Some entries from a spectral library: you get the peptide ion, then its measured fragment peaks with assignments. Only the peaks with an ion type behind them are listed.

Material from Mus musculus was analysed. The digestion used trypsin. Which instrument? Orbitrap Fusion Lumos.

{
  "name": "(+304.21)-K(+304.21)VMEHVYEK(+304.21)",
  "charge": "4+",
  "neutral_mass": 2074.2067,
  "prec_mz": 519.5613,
  "mzs": [102.056, 110.072, 136.076, 305.216, 369.264, 411.916, 418.798, 451.322, 484.319, 548.840, 562.355, 580.365, 617.369, 743.429, 842.494],
  "intensities": [34, 1000, 168, 65, 66, 125, 184, 226, 252, 996, 35, 185, 180, 319, 67],
  "assignment": ["immonium E", "immonium H", "immonium Y", "tag ion", "b1++", "b5+++", "b2++", "y1", "b3++", "b4++", "y2-H2O", "y2", "b5++", "y3", "y4"]
}
Assignment confidence: very strong

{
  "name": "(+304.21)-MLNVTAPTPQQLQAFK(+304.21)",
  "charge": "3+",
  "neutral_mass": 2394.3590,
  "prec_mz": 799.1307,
  "mzs": [101.071, 120.081, 226.120, 305.216, 354.179, 436.257, 451.322, 549.341, 598.393, 663.386, 669.427, 762.453, 797.495, 845.490, 863.500, 910.577, 916.531, 934.539, 1132.633],
  "intensities": [204, 636, 582, 527, 301, 473, 1000, 288, 508, 814, 422, 440, 278, 220, 371, 170, 264, 567, 213],
  "assignment": ["immonium Q", "immonium F", "internal-PQ", "tag ion", "internal-PQQ", "b1", "y1", "b2", "y2", "b3", "y3", "b4", "y4", "b5-H2O", "b5", "y5", "b6-H2O", "b6", "b8"]
}
Assignment confidence: very strong

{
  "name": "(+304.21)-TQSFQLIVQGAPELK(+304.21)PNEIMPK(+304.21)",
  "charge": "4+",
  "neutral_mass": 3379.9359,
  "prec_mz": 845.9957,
  "mzs": [101.072, 120.081, 276.136, 305.216, 451.323, 534.324, 548.375, 603.346, 621.355, 679.414, 768.425, 772.495, 773.456, 896.484, 952.565, 1009.566, 1122.660, 1132.632],
  "intensities": [269, 937, 207, 345, 411, 211, 1000, 294, 543, 238, 372, 358, 168, 951, 277, 548, 218, 259],
  "assignment": ["immonium Q", "immonium F", "internal-FQ", "tag ion", "y1", "b2", "y2", "b3-H2O", "b3", "y3", "b4", "internal-PELK(+304.21)", "internal-K(+304.21)PNE", "b5", "y11++", "b6", "b7", "y7"]
}
Assignment confidence: very strong

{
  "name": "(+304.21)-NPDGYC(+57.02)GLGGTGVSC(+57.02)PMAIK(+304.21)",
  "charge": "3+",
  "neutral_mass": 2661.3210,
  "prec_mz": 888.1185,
  "mzs": [136.076, 201.106, 229.101, 300.139, 305.216, 419.259, 432.273, 451.322, 564.407, 631.340, 635.444, 688.363, 823.434, 851.427, 863.538, 1011.451, 1068.482, 1153.575, 1181.568],
  "intensities": [212, 184, 191, 212, 131, 800, 95, 1000, 484, 352, 541, 420, 183, 489, 781, 238, 607, 115, 281],
  "assignment": ["immonium Y", "internal-PM-CO", "internal-PM", "internal-PMA", "tag ion", "b1", "y5++", "y1", "y2", "b3", "y3", "b4", "a5", "b5", "y5", "b6", "b7", "a8", "b8"]
}
Assignment confidence: very strong

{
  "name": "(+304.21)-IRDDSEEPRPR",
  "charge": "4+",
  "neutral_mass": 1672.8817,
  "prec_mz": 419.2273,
  "mzs": [102.055, 112.088, 175.120, 254.162, 254.655, 255.148, 263.168, 272.173, 305.216, 402.734, 435.728, 510.772],
  "intensities": [384, 117, 495, 89, 116, 95, 1000, 276, 713, 115, 92, 87],
  "assignment": ["immonium E", "immonium R-NH3", "y1", "y2-H2O", "y4-NH3++", "y2-NH3", "y4++", "y2", "tag ion", "b4++", "y7++", "b6++"]
}
Assignment confidence: strong